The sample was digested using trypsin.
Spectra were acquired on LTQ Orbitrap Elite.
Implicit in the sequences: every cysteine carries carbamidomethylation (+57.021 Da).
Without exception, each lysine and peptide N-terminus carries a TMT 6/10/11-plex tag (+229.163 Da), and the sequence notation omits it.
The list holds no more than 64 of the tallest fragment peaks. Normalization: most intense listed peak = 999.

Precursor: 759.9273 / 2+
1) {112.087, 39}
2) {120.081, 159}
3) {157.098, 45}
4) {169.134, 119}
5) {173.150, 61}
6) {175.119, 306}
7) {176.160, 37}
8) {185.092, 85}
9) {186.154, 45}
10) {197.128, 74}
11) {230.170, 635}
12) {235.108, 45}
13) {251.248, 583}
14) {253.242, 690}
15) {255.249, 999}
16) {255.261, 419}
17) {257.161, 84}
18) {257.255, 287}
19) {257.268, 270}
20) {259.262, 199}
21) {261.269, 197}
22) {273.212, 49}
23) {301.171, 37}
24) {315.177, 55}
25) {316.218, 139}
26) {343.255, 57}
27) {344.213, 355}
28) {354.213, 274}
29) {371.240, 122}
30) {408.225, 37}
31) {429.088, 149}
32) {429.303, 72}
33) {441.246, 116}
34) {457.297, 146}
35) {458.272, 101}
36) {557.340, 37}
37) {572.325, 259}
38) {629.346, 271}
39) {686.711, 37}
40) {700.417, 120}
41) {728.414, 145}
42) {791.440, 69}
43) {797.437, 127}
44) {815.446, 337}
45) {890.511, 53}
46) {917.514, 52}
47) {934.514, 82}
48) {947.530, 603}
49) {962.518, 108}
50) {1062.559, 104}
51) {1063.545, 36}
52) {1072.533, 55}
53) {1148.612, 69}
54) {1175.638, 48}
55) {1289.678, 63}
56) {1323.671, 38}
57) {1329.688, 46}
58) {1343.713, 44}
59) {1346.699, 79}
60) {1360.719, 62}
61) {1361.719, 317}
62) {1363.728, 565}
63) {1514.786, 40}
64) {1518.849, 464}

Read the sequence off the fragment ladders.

A neutral mass of 1517.840 Da follows from the precursor at m/z 759.9273 with charge 2+.

y series from the C-terminal end, starting value H2O + H+ (19.018):
y1 175.119: +156.101 = R
y3 371.240: +196.121 = a gap, perhaps P + V
y4 458.272: +87.032 = S
y5 557.340: +99.068 = V
y7 791.440: +234.100 = a gap, perhaps A + Y, or F + S, or H + P
y8 890.511: +99.071 = V
y9 947.530: +57.019 = G
y10 1062.559: +115.029 = tentatively D
y11 1175.638: +113.079 = L/I
Going from the last y ion to the whole peptide (MH+): 343.21 = N with the terminal +229.16

b ladder from the N-terminus, baseline proton = 1.007:
b1 344.213: +343.206 = N with the terminal +229.16
b2 457.297: +113.084 = L/I
b3 572.325: +115.028 = tentatively D
b4 629.346: +57.021 = G
b5 728.414: +99.068 = V
b6 815.446: +87.032 = S
b7 962.518: +147.072 = F
b 1148.612: +186.094 = a gap, perhaps W, or S + V
From the last b ion up to MH+ less water: 352.22 = a gap (residues unknown)

Result: NL[115.028]GVSFVS[196.121]R, incomplete where a mass is shown. I and L are not distinguished.

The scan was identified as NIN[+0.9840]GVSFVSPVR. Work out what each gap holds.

115.028 = N[+0.9840] (calculated 115.027)
196.121 = PV (calculated 196.121)
Total: 1517.840 Da calculated, 1517.840 Da from the precursor.

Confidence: 99%
Annotated peaks:
230.170	tag ion
947.530	y9
1518.849	parent
344.213	b1
815.446	b6
175.119	y1
354.213	y3-NH3
629.346	b4
572.325	b3
120.081	immonium F
457.297	b2
728.414	b5
316.218	a1
797.437	b6-H2O
371.240	y3
700.417	a5
441.246	y4-NH3
962.518	b7
1062.559	y10
458.272	y4
257.161	y2-NH3
934.514	a7
429.303	a2
1148.612	b9
791.440	y7
890.511	y8
1175.638	y11
112.087	immonium R-NH3
557.340	y5